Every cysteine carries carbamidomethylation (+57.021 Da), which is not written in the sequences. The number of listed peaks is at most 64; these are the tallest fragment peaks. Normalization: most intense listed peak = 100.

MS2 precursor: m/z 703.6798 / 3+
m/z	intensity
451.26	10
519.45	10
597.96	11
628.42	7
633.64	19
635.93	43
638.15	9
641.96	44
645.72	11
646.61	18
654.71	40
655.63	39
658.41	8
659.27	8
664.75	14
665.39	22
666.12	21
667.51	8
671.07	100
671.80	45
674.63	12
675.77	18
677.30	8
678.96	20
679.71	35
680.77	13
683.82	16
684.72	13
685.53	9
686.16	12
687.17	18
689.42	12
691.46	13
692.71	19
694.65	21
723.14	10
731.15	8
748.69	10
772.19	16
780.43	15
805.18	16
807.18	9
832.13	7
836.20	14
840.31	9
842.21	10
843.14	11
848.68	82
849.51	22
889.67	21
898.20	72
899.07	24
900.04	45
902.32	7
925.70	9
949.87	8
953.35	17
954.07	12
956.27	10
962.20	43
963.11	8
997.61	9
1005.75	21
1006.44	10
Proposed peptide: VSQVSLESLEKENVQS(ph)PR - 0.99
PTMs: phosphorylation on S16
Calculated monoisotopic mass: 2108.0151 Da
Error: +1.2 ppm
Matched intensity: 37%
Bond coverage: 10 of 17
Order not fixed by the main ion series: S8-E12, N13-V14, S16-R18
Matched peaks: 641.96 = y16^3; 665.39 = b12^2; 671.07 = p-H3PO4^3; 683.82 = y11^2; 748.69 = y12^2; 772.19 = b14^2; 780.43 = y6; 805.18 = y13^2; 836.20 = b15^2; 848.68 = y14^2; 898.20 = y15^2; 962.20 = y16^2; 1005.75 = y17^2

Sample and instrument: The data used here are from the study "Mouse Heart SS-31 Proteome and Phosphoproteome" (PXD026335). Origin (species): Mus musculus. The study asks how aging changes the heart proteome and phosphoproteome in mice, and whether the mitochondria-targeted peptide elamipretide (SS-31) reverses these changes. Hearts from young mice, old mice, and old mice treated with elamipretide for 8 weeks were analysed by label-free shotgun proteomics. Conditions of this sample: material: heart; extract: phosphopeptide enrichment (Fe-IMAC); method: LTQ Orbitrap Velos, CID ion trap MS/MS. Proteins were cut into peptides with trypsin. Fragment ions were generated by CID. Fragment masses are of low resolution, good to about 0.5 m/z.